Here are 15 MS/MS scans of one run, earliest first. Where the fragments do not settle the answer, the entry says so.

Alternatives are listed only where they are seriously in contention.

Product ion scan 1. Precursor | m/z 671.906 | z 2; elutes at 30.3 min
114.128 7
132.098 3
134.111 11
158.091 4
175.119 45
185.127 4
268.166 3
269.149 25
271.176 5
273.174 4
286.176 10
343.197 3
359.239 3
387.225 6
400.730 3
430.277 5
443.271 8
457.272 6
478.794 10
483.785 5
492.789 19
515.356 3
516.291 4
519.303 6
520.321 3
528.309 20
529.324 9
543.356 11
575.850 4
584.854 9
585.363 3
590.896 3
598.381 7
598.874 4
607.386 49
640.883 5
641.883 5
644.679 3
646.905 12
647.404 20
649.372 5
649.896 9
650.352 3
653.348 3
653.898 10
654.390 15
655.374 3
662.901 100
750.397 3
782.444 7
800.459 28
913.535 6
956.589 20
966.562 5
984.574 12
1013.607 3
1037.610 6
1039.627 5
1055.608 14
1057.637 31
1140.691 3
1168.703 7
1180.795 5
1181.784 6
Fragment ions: 175.119 [y1 +R]; 359.239 [y3 +AL]; 430.277 [y4 +A]; 956.589 [y8]; 478.794 [y8(2+)]; 1057.637 [y9 +T]; 529.324 [y9(2+)]; 607.386 [y10(2+) +K(+28.03)]; 286.176 [b2 +EK(+28.03)]; 387.225 [b3 +T]; 543.356 [b4 +K(+28.03)]; 800.459 [b6 +EQ]; 400.730 [b6(2+)]; 913.535 [b7 +L]; 457.272 [b7(2+)]; 984.574 [b8 +A]; 492.789 [b8(2+)]; 1055.608 [b9 +A]; 528.309 [b9(2+)]; 1168.703 [b10 +L]; 584.854 [b10(2+)]; 158.091 [y1-17]; 271.176 [y2-17]; 1039.627 [y9-18]; 520.321 [y9-18(2+)]; 598.381 [y10-18(2+)]; 598.874 [y10-17(2+)]; 268.166 [b2-18]; 269.149 [b2-17]; 782.444 [b6-18]; 966.562 [b8-18]; 483.785 [b8-18(2+)]; 1037.610 [b9-18]; 519.303 [b9-18(2+)]; 575.850 [b10-18(2+)]; 515.356 [a4]; 662.901 [precursor-18(2+)]; 185.127 [int. LA]
Rank 1: EK(+28.03)TK(+28.03)EQLAALR 0.90
Molecular formula: C59H107N17O18
Share of listed intensity explained: 77%

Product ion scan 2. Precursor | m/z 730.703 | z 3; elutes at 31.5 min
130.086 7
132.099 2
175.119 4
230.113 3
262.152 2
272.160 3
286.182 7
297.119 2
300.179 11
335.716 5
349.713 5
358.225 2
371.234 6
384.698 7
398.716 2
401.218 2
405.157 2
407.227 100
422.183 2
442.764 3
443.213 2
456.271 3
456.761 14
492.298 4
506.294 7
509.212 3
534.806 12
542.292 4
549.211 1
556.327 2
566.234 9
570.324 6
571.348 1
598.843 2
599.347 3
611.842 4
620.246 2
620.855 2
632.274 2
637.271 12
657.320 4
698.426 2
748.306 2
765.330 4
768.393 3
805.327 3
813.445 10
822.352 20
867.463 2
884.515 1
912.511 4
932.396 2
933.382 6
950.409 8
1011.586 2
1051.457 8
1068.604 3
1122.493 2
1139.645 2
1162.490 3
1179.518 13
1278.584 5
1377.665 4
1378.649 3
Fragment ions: 175.119 [y1 +R]; 262.152 [y2 +S]; 422.183 [y3 +C(+57.02)]; 509.212 [y4 +S]; 566.234 [y5 +G]; 637.271 [y6 +A]; 765.330 [y7 +Q]; 822.352 [y8 +G]; 950.409 [y9 +Q]; 1051.457 [y10 +T]; 1122.493 [y11 +A]; 1179.518 [y12 +G]; 1278.584 [y13 +V]; 1377.665 [y14 +V]; 272.160 [b2 +(+28.03)-KD]; 599.347 [b5 +GNK(+28.03)]; 300.179 [b5(2+)]; 698.426 [b6 +V]; 349.713 [b6(2+)]; 813.445 [b7 +D]; 407.227 [b7(2+)]; 912.511 [b8 +V]; 456.761 [b8(2+)]; 1011.586 [b9 +V]; 506.294 [b9(2+)]; 1068.604 [b10 +G]; 534.806 [b10(2+)]; 1139.645 [b11 +A]; 570.324 [b11(2+)]; 405.157 [y3-17]; 549.211 [y5-17]; 620.246 [y6-17]; 748.306 [y7-17]; 805.327 [y8-17]; 932.396 [y9-18]; 933.382 [y9-17]; 1162.490 [y12-17]; 398.716 [b7-17(2+)]; 611.842 [b12-18(2+)]; 884.515 [a8]; 230.113 [int. TQ]
Rank 1: (+28.03)-KDGNK(+28.03)VDVVGATQGQAGSC(+57.02)SR 0.90
Molecular formula: C88H152N30O33S
Share of listed intensity explained: 80%

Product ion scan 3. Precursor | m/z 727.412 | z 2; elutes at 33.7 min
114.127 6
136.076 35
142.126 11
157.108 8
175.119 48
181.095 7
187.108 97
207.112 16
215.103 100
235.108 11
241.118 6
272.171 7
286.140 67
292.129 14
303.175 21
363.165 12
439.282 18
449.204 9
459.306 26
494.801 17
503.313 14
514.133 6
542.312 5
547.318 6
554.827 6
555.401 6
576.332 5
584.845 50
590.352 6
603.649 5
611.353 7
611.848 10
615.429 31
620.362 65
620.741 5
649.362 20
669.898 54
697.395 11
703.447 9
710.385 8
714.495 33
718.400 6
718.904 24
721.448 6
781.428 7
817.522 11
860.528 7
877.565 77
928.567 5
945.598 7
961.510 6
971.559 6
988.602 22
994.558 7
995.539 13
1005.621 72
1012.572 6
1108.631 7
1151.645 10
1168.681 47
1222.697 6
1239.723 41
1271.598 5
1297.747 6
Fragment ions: 175.119 [y1 +R]; 303.175 [y3 +GA]; 459.306 [y4 +K(+28.03)]; 615.429 [y5 +K(+28.03)]; 714.495 [y6 +V]; 877.565 [y7 +Y]; 439.282 [y7(2+)]; 1005.621 [y8 +Q]; 503.313 [y8(2+)]; 1168.681 [y9 +Y]; 584.845 [y9(2+)]; 1239.723 [y10 +A]; 620.362 [y10(2+)]; 669.898 [y11(2+) +V]; 215.103 [b2 +DV]; 286.140 [b3 +A]; 449.204 [b4 +Y]; 1151.645 [b9]; 576.332 [b9(2+)]; 157.108 [y1-18]; 860.528 [y7-17]; 988.602 [y8-17]; 494.801 [y8-17(2+)]; 1222.697 [y10-17]; 611.848 [y10-17(2+)]; 187.108 [a2]; 718.400 [precursor-18(2+)]; 718.904 [precursor-17(2+)]; 207.112 [int. AY-28]; 235.108 [int. AY]; 292.129 [int. YQ]; 363.165 [int. AYQ]; 136.076 [immonium Y]
Rank 1: DVAYQYVK(+28.03)K(+28.03)GAR 0.90
Molecular formula: C67H108N18O18
Share of listed intensity explained: 82%

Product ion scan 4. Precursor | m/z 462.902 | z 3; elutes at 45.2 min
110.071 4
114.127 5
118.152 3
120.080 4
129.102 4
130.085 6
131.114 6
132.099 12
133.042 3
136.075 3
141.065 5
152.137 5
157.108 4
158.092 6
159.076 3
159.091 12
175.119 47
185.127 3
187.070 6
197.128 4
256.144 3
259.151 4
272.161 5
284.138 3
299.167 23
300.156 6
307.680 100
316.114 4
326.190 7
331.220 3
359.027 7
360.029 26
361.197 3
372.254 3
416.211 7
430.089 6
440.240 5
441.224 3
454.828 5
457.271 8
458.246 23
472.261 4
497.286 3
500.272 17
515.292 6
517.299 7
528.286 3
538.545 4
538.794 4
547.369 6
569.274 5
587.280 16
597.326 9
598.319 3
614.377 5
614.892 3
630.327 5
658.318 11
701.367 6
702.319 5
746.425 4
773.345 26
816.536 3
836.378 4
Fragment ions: 175.119 [y1 +R]; 331.220 [y2 +R]; 517.299 [y3 +W]; 259.151 [y3(2+)]; 307.680 [y4(2+) +P]; 187.070 [b2 +AD]; 316.114 [b3 +E]; 658.318 [b5 +WK(+28.03)]; 773.345 [b6 +D]; 157.108 [y1-18]; 158.092 [y1-17]; 500.272 [y3-17]; 597.326 [y4-17]; 299.167 [y4-17(2+)]; 159.076 [a2]; 630.327 [a5]; 256.144 [int. PW-28]; 272.161 [int. K(+28.03)D]; 284.138 [int. PW]; 440.240 [int. PWR]; 587.280 [int. DEWK(+28.03)]; 159.091 [immonium W]
Rank 1: ADEWK(+28.03)DPWRR 0.85 or other 0.15
Molecular formula: C63H91N19O17
Share of listed intensity explained: 57%

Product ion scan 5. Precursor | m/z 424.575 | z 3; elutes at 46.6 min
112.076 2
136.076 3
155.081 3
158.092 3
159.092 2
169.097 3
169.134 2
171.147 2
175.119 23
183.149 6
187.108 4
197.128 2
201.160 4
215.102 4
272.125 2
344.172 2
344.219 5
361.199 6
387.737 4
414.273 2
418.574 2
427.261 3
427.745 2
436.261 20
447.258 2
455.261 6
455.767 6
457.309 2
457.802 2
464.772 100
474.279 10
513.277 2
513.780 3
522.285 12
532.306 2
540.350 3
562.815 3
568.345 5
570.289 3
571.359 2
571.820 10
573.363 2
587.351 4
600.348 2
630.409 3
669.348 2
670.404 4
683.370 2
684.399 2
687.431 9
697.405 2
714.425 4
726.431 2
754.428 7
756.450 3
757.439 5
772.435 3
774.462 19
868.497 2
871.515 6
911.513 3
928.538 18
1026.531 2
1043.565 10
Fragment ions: 175.119 [y1 +R]; 361.199 [y2 +W]; 474.279 [y3 +L]; 630.409 [y4 +K(+28.03)]; 687.431 [y5 +G]; 344.219 [y5(2+)]; 774.462 [y6 +S]; 387.737 [y6(2+)]; 871.515 [y7 +P]; 436.261 [y7(2+)]; 928.538 [y8 +G]; 464.772 [y8(2+)]; 1043.565 [y9 +D]; 522.285 [y9(2+)]; 571.820 [y10(2+) +V]; 911.513 [b9]; 158.092 [y1-17]; 344.172 [y2-17]; 670.404 [y5-17]; 756.450 [y6-18]; 757.439 [y6-17]; 427.745 [y7-17(2+)]; 455.767 [y8-18(2+)]; 1026.531 [y9-17]; 513.277 [y9-18(2+)]; 562.815 [y10-18(2+)]; 447.258 [b9-18(2+)]; 201.160 [a2]; 418.574 [precursor-18(3+)]; 155.081 [int. GP]; 187.108 [int. VD-28]; 215.102 [int. VD]; 272.125 [int. VDG]; 414.273 [int. SGK(+28.03)L]; 697.405 [int. PSGK(+28.03)LW]; 159.092 [immonium W]; 513.780 [y9-18(2+)+i]
Rank 1: (+28.03)-TVDGPSGK(+28.03)LWR 0.90
Molecular formula: C58H94N16O16
Share of listed intensity explained: 80%

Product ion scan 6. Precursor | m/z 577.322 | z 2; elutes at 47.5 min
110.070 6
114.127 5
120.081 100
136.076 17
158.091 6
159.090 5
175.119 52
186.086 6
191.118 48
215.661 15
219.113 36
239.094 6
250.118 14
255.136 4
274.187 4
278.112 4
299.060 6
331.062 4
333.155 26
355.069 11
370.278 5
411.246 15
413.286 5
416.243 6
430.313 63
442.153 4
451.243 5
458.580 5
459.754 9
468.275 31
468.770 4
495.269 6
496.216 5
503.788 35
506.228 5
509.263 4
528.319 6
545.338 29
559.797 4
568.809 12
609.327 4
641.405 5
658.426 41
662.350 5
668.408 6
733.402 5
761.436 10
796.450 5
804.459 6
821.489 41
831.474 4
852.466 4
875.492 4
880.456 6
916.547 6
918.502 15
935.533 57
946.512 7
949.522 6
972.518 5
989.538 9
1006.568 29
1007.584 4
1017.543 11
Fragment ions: 175.119 [y1 +R]; 274.187 [y2 +V]; 430.313 [y3 +K(+28.03)]; 545.338 [y4 +D]; 658.426 [y5 +I]; 821.489 [y6 +Y]; 411.246 [y6(2+)]; 935.533 [y7 +N]; 468.275 [y7(2+)]; 1006.568 [y8 +A]; 503.788 [y8(2+)]; 219.113 [b2 +FA]; 333.155 [b3 +N]; 496.216 [b4 +Y]; 880.456 [b7 +IDK(+28.03)]; 158.091 [y1-17]; 413.286 [y3-17]; 528.319 [y4-17]; 641.405 [y5-17]; 804.459 [y6-17]; 918.502 [y7-17]; 459.754 [y7-17(2+)]; 989.538 [y8-17]; 495.269 [y8-17(2+)]; 191.118 [a2]; 852.466 [a7]; 568.809 [precursor-17(2+)]; 186.086 [int. AN]; 250.118 [int. NY-28]; 278.112 [int. NY]; 506.228 [int. NYID]; 120.081 [immonium F]; 136.076 [immonium Y]
Rank 1: FANYIDK(+28.03)VR 0.90
Molecular formula: C54H84N14O14
Share of listed intensity explained: 81%

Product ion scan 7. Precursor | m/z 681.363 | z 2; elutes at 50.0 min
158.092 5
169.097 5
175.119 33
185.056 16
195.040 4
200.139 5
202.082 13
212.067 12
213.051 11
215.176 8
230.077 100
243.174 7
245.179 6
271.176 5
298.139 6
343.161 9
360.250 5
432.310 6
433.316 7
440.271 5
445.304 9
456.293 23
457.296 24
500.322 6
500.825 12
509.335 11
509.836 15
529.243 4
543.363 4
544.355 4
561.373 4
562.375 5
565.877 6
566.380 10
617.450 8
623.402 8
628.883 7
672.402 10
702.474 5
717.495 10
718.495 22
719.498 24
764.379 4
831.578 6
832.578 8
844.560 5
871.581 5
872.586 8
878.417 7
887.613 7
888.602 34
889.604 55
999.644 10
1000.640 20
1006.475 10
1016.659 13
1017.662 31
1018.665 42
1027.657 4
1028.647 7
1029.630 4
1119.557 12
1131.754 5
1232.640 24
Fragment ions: 175.119 [y1 +R]; 764.379 [y7]; 878.417 [y8 +N]; 1006.475 [y9 +Q]; 1119.557 [y10 +I]; 1232.640 [y11 +L]; 243.174 [b2 +(+28.03)-TL]; 158.092 [y1-17]; 271.176 [y2-17]; 215.176 [a2]
Rank 1: (+28.03)-TLIQNC(+57.02)GASTIR 0.40 or other 0.60

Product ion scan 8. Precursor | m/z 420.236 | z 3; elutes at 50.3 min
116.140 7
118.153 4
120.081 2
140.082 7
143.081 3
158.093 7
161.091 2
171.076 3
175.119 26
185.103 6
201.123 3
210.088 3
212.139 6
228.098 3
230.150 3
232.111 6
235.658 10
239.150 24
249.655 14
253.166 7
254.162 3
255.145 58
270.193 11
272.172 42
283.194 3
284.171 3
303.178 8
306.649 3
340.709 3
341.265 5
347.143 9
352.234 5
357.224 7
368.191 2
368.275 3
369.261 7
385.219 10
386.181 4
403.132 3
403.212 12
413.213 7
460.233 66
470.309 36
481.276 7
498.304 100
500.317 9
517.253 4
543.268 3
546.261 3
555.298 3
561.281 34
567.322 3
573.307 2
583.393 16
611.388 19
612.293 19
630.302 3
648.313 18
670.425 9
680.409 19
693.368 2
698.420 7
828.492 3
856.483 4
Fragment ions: 175.119 [y1 +R]; 272.172 [y2 +P]; 403.212 [y3 +M]; 460.233 [y4 +G]; 561.281 [y5 +T]; 648.313 [y6 +S]; 270.193 [b2 +VR(+14.02)]; 369.261 [b3 +V]; 498.304 [b4 +E]; 249.655 [b4(2+)]; 611.388 [b5 +L]; 698.420 [b6 +S]; 856.483 [b8 +TG]; 158.093 [y1-17]; 254.162 [y2-18]; 255.145 [y2-17]; 386.181 [y3-17]; 543.268 [y5-18]; 630.302 [y6-18]; 253.166 [b2-17]; 352.234 [b3-17]; 481.276 [b4-17]; 680.409 [b6-18]; 340.709 [b6-18(2+)]; 341.265 [a3]; 470.309 [a4]; 583.393 [a5]; 670.425 [a6]; 828.492 [a8]; 201.123 [int. LS]
Rank 1: VR(+14.02)VELSTGMPR 0.80 or other 0.20

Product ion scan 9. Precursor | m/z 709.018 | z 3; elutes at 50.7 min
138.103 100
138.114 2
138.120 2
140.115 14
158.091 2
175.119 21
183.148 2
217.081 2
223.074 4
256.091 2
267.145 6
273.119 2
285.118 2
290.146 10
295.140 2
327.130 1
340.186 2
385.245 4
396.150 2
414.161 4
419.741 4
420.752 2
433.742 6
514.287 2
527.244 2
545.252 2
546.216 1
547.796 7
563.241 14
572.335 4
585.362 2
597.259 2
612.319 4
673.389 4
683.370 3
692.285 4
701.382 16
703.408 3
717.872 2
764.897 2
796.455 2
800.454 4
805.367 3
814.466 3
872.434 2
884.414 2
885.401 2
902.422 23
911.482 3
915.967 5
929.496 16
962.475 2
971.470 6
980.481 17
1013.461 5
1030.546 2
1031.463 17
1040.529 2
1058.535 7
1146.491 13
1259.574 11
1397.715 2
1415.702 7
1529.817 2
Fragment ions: 175.119 [y1 +R]; 290.146 [y2 +D]; 563.241 [y5 +GSE]; 692.285 [y6 +E]; 805.367 [y7 +L]; 902.422 [y8 +P]; 1031.463 [y9 +E]; 1146.491 [y10 +D]; 1259.574 [y11 +I]; 1415.702 [y12 +K(+28.03)]; 764.897 [y13(2+) +I]; 872.434 [y16(2+) +GAS]; 915.967 [y17(2+) +S]; 980.481 [y18(2+) +E]; 295.140 [b2 +(+28.03)-HE]; 597.259 [b6]; 433.742 [b8(2+) +IK(+28.03)]; 547.796 [b10(2+) +ID]; 612.319 [b11(2+) +E]; 158.091 [y1-17]; 273.119 [y2-17]; 546.216 [y5-17]; 884.414 [y8-18]; 885.401 [y8-17]; 1013.461 [y9-18]; 971.470 [y18-18(2+)]; 138.103 [a1]; 267.145 [a2]; 217.081 [int. ES]; 340.186 [int. EPL]; 385.245 [int. K(+28.03)ID]; 514.287 [int. K(+28.03)IDE]
Rank 1: (+28.03)-HESGASIK(+28.03)IDEPLEGSEDR 0.90
Molecular formula: C89H145N25O35
Share of listed intensity explained: 71%

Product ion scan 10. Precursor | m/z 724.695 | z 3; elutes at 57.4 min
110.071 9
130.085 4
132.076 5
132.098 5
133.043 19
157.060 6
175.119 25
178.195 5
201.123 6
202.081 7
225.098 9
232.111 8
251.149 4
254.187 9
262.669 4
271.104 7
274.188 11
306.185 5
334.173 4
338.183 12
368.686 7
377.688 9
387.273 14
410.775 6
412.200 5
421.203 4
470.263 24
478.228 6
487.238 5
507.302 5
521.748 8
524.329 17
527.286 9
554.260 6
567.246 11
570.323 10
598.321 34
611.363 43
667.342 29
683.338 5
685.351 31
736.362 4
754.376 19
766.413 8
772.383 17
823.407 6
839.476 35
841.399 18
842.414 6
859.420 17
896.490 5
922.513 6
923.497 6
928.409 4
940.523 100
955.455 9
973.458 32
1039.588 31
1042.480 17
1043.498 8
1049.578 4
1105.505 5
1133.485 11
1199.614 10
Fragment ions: 175.119 [y1 +R]; 274.188 [y2 +V]; 387.273 [y3 +L]; 524.329 [y4 +H]; 262.669 [y4(2+)]; 611.363 [y5 +S]; 306.185 [y5(2+)]; 839.476 [y7 +DI]; 940.523 [y8 +T]; 1039.588 [y9 +V]; 1199.614 [y10 +C(+57.02)]; 823.407 [y15(2+)]; 254.187 [b2 +K(+28.03)P]; 470.263 [b4 +TD]; 527.286 [b5 +G]; 598.321 [b6 +A]; 685.351 [b7 +S]; 772.383 [b8 +S]; 859.420 [b9 +S]; 973.458 [b10 +N]; 487.238 [b10(2+)]; 1133.485 [b11 +C(+57.02)]; 567.246 [b11(2+)]; 507.302 [y4-17]; 922.513 [y8-18]; 923.497 [y8-17]; 667.342 [b7-18]; 334.173 [b7-18(2+)]; 754.376 [b8-18]; 377.688 [b8-18(2+)]; 841.399 [b9-18]; 421.203 [b9-18(2+)]; 955.455 [b10-18]; 478.228 [b10-18(2+)]; 570.323 [a6]; 201.123 [int. VT]; 202.081 [int. SN]; 225.098 [int. SH]; 251.149 [int. HL]; 338.183 [int. ISH]; 110.071 [immonium H]; 133.043 [immonium C(cam)]
Rank 1: K(+28.03)PTDGASSSNC(+57.02)VTDISHLVR 0.55 or (+28.03)-KPTDGASSSNC(+57.02)VTDISHLVR 0.30 or other 0.15
Too few site-determining ions to place the modification firmly.

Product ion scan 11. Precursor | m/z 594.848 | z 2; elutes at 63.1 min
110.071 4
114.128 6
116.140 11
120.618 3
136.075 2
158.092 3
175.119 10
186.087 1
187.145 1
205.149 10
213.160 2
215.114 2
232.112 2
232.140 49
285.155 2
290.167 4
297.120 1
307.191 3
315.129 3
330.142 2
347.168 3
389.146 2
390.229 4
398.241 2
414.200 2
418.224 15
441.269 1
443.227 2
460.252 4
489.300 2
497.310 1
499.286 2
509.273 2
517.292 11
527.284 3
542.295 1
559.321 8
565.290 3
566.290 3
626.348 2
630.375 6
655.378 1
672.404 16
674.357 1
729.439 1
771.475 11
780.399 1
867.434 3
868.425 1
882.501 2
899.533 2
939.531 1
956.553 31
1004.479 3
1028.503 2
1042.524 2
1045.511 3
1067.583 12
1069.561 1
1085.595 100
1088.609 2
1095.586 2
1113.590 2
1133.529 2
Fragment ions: 175.119 [y1 +R]; 232.140 [y2 +G]; 347.168 [y3 +D]; 460.252 [y4 +L]; 559.321 [y5 +V]; 672.404 [y6 +L]; 771.475 [y7 +V]; 899.533 [y8 +Q]; 956.553 [y9 +G]; 1085.595 [y10 +E]; 290.167 [b3 +(+32.06)-AEG]; 418.224 [b4 +Q]; 517.292 [b5 +V]; 630.375 [b6 +L]; 729.439 [b7 +V]; 158.092 [y1-17]; 215.114 [y2-17]; 330.142 [y3-17]; 443.227 [y4-17]; 542.295 [y5-17]; 655.378 [y6-17]; 882.501 [y8-17]; 1067.583 [y10-18]; 499.286 [b5-18]; 205.149 [a2]; 390.229 [a4]; 489.300 [a5]; 186.087 [int. GQ]; 213.160 [int. VL]; 285.155 [int. GQV]; 297.120 [int. EGQ-18]; 315.129 [int. EGQ]; 398.241 [int. GQVL]; 414.200 [int. EGQV]; 441.269 [int. LVLD]
Rank 1: (+32.06)-AEGQVLVLDGR 0.90
Molecular formula: C51H85[2H]4N15O17
Share of listed intensity explained: 82%

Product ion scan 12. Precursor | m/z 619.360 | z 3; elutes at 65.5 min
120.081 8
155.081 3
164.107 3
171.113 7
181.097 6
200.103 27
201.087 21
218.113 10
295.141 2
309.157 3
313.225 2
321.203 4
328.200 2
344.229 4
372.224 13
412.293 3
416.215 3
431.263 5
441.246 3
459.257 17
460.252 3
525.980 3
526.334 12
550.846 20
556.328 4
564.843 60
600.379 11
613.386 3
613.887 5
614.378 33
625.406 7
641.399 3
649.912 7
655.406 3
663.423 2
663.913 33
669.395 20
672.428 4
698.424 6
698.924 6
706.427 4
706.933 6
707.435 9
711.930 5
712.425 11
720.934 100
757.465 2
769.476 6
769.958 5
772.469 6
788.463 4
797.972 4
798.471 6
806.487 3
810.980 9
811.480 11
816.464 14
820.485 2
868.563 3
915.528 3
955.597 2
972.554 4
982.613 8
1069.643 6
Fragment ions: 218.113 [y2 +QA]; 416.215 [y4 +PT]; 372.224 [b3 +NTK(+28.03)]; 459.257 [b4 +S]; 669.395 [b6 +PL]; 816.464 [b7 +F]; 915.528 [b8 +V]; 972.554 [b9 +G]; 564.843 [b10(2+) +K(+28.03)]; 614.378 [b11(2+) +V]; 663.913 [b12(2+) +V]; 720.934 [b13(2+) +N]; 200.103 [y2-18]; 201.087 [y2-17]; 441.246 [b4-18]; 556.328 [b10-17(2+)]; 711.930 [b13-18(2+)]; 712.425 [b13-17(2+)]; 810.980 [b15-18(2+)]; 344.229 [a3]; 431.263 [a4]; 641.399 [a6]; 788.463 [a7]; 313.225 [int. VGK(+28.03)]; 412.293 [int. VGK(+28.03)V]; 120.081 [immonium F]; 811.480 [b15-18(2+)+i]
Rank 1: NTK(+28.03)SPLFVGK(+28.03)VVNPTQA 0.85 or other 0.15
Molecular formula: C85H142N22O24
Share of listed intensity explained: 69%

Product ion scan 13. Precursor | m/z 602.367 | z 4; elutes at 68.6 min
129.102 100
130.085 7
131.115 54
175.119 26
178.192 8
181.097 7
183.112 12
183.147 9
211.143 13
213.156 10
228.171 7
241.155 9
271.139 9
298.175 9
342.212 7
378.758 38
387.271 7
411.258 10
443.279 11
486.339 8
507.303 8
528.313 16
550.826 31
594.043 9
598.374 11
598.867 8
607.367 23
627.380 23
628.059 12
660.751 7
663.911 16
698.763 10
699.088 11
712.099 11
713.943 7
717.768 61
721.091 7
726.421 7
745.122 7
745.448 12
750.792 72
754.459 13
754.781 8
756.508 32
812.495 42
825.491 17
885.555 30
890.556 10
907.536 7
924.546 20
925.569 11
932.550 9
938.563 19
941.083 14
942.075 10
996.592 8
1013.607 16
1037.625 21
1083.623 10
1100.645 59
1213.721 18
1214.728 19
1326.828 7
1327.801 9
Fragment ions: 175.119 [y1 +R]; 387.271 [y3 +VI]; 486.339 [y4 +V]; 756.508 [y7 +GGK(+28.03)]; 378.758 [y7(2+)]; 885.555 [y8 +E]; 443.279 [y8(2+)]; 1013.607 [y9 +Q]; 507.303 [y9(2+)]; 1100.645 [y10 +S]; 550.826 [y10(2+)]; 1213.721 [y11 +I]; 607.367 [y11(2+)]; 1326.828 [y12 +I]; 663.911 [y12(2+)]; 812.495 [y15(2+) +PTV]; 890.556 [y16(2+) +K(+28.03)]; 594.043 [y16(3+)]; 941.083 [y17(2+) +T]; 660.751 [y18(3+) +V]; 698.763 [y19(3+) +N]; 717.768 [y20(3+) +G]; 750.792 [y21(3+) +V]; 996.592 [y9-17]; 1083.623 [y10-17]; 129.102 [a1]; 228.171 [a2]; 271.139 [int. VGN]; 298.175 [int. PTV]; 411.258 [int. PTVI]; 1214.728 [y11+i]
Rank 1: (+28.03)-QVGNVTK(+28.03)PTVIISQEGGK(+28.03)VVIR 0.90
Molecular formula: C108H192N30O31
Share of listed intensity explained: 64%

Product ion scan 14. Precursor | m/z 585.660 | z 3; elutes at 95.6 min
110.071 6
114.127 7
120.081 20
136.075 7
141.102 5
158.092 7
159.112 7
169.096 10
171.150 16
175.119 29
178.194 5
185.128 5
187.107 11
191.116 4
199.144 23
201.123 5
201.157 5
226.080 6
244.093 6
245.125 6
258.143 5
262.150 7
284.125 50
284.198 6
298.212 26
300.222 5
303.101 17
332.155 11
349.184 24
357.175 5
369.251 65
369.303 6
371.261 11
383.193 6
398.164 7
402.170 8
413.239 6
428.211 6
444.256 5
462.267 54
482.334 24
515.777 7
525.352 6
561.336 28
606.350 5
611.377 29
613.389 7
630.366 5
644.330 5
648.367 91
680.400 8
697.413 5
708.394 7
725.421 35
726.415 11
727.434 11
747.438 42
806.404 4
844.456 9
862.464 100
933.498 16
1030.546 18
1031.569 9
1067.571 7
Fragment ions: no assignments
Rank 1: unidentified

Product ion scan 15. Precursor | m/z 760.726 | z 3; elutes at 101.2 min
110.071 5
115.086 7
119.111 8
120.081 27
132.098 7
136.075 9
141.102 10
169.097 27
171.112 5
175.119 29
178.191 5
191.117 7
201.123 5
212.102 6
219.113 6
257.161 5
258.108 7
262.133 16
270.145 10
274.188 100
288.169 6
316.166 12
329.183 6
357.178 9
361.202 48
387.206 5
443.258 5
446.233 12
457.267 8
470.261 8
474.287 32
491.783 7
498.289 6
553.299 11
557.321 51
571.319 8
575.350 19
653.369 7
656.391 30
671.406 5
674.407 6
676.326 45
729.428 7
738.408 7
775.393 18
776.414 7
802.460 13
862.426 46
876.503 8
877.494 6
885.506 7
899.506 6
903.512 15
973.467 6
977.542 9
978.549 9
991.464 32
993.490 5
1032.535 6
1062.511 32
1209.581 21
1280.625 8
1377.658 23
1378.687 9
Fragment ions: 175.119 [y1 +R]; 274.188 [y2 +V]; 446.233 [y4 +GD]; 676.326 [y6 +TE]; 775.393 [y7 +V]; 862.426 [y8 +S]; 991.464 [y9 +E]; 1062.511 [y10 +A]; 1209.581 [y11 +F]; 1280.625 [y12 +A]; 1377.658 [y13 +P]; 262.133 [b2 +(+32.06)-ND]; 361.202 [b3 +V]; 474.287 [b4 +I]; 674.407 [b6 +TV]; 802.460 [b7 +Q]; 903.512 [b8 +T]; 257.161 [y2-17]; 973.467 [y9-18]; 457.267 [b4-17]; 557.321 [b5-18]; 656.391 [b6-18]; 885.506 [b8-18]; 119.111 [a1]; 141.102 [int. PA-28]; 169.097 [int. PA]; 191.117 [int. AF-28]; 201.123 [int. TV]; 219.113 [int. AF]; 270.145 [int. TPA]; 316.166 [int. PAF]; 329.183 [int. TVQ]; 387.206 [int. PAFA]; 120.081 [immonium F]
Rank 1: (+32.06)-NDVITVQTPAFAESVTEGDVR 0.90
Molecular formula: C98H154[2H]4N26O36
Share of listed intensity explained: 77%

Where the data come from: The sample under study is from Mus musculus. The study asks which neuronal proteins are proteolytically processed during glutamate-induced excitotoxicity, using N-terminomics (TAILS) on cultured mouse cortical neurons. Untreated neurons and neurons treated with 100 µM glutamate, with or without 20 µM calpeptin, for 30 or 240 min were differentially dimethyl-labelled and combined 1:1, in three biological replicates. These runs appear to be fractions of a calpeptin plus glutamate, 240 min, replicate 3 mix. Experimental condition: strain: C57BL/6; material: primary cortical neurons (embryonic, 7 days in vitro); medium: neurobasal medium with B27; extract: N-terminal peptide enrichment (TAILS); fraction: fraction 2. Enzyme: trypsin. The instrument in this experiment was LTQ Orbitrap; ions were fragmented by HCD.